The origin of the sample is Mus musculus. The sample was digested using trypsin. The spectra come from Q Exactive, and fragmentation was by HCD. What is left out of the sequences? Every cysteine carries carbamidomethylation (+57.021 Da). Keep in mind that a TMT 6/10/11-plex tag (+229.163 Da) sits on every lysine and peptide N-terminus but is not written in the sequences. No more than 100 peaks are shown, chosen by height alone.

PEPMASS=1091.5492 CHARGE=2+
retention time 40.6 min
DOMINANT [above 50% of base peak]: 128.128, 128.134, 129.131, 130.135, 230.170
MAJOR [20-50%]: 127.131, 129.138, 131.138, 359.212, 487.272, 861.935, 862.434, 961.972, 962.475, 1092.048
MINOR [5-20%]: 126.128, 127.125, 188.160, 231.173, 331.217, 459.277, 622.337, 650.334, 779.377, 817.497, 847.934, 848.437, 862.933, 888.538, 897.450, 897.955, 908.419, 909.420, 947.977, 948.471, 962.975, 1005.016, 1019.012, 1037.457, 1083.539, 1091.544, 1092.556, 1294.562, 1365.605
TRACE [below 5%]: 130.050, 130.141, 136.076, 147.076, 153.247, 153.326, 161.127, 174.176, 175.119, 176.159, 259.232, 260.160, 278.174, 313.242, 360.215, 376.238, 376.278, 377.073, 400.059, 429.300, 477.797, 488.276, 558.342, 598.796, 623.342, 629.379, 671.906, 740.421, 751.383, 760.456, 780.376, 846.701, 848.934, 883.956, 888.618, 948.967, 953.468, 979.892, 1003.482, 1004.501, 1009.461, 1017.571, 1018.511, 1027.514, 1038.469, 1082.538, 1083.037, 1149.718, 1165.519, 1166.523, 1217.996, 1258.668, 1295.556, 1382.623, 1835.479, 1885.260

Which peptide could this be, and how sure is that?
EQYEEEQEAKAELQ (confidence 99%)

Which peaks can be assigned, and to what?
126.128 = reporter ion, 127.125 = reporter ion, 127.131 = reporter ion, 128.128 = reporter ion, 128.134 = reporter ion, 129.131 = reporter ion, 129.138 = reporter ion, 130.135 = reporter ion, 130.141 = reporter ion, 131.138 = reporter ion, 136.076 = imm. Y, 147.076 = y1, 230.170 = tag ion, 231.173 = tag ion iso1, 260.160 = y2, 331.217 = a1, 359.212 = b1, 360.215 = b1 iso1, 429.300 = internal AK, 459.277 = a2, 487.272 = b2, 488.276 = b2 iso1, 558.342 = internal EAK, 622.337 = a3, 623.342 = a3 iso1, 629.379 = internal EAKA, 650.334 = b3, 751.383 = a4, 779.377 = b4, 780.376 = b4 iso1, 817.497 = y5, 861.935 = b10^2, 862.434 = b10^2 iso1, 862.933 = b10^2 iso2, 888.538 = y6, 897.450 = b11^2, 897.955 = b11^2 iso1, 908.419 = b5, 909.420 = b5 iso1, 961.972 = b12^2, 962.475 = b12^2 iso1, 962.975 = b12^2 iso2, 1009.461 = a6, 1017.571 = y7, 1018.511 = b13^2, 1037.457 = b6, 1038.469 = b6 iso1, 1082.538 = precursor-H2O^2, 1083.037 = precursor-H2O^2 iso1, 1083.539 = precursor-H2O^2 iso2, 1091.544 = precursor^2, 1092.048 = precursor^2 iso1, 1092.556 = precursor^2 iso2, 1165.519 = b7, 1166.523 = b7 iso1, 1294.562 = b8, 1295.556 = b8 iso1, 1365.605 = b9